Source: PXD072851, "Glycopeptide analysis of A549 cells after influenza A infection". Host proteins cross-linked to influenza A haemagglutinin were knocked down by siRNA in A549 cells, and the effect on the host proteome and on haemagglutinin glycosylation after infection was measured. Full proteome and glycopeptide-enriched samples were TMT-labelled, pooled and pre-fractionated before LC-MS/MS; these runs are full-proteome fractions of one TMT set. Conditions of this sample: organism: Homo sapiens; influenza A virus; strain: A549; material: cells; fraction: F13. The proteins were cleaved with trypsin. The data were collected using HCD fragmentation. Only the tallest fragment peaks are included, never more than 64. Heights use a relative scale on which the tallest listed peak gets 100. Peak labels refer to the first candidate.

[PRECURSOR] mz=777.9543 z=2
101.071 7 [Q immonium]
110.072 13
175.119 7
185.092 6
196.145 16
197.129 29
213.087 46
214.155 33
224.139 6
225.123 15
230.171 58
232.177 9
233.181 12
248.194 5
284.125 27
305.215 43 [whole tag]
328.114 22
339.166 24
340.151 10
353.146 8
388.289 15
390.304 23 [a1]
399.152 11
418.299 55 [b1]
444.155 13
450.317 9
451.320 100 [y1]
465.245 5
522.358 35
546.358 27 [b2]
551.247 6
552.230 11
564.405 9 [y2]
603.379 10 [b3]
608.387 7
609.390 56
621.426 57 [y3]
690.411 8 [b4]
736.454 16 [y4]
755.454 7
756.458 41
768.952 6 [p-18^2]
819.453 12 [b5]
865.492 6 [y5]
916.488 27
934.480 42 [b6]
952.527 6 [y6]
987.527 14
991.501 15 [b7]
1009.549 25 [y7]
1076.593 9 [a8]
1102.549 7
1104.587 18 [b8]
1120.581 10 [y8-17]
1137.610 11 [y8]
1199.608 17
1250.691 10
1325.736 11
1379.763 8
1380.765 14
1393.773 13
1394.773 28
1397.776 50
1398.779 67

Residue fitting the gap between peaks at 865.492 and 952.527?
The match is serine (S): gap 87.035, residue mass 87.032.

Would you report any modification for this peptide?
Yep: a TMTpro tag on the N-terminus and a TMTpro tag on K9.

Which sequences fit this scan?
1) [TMTpro]-LQGSEDGLK[TMTpro] (prob. 0.99)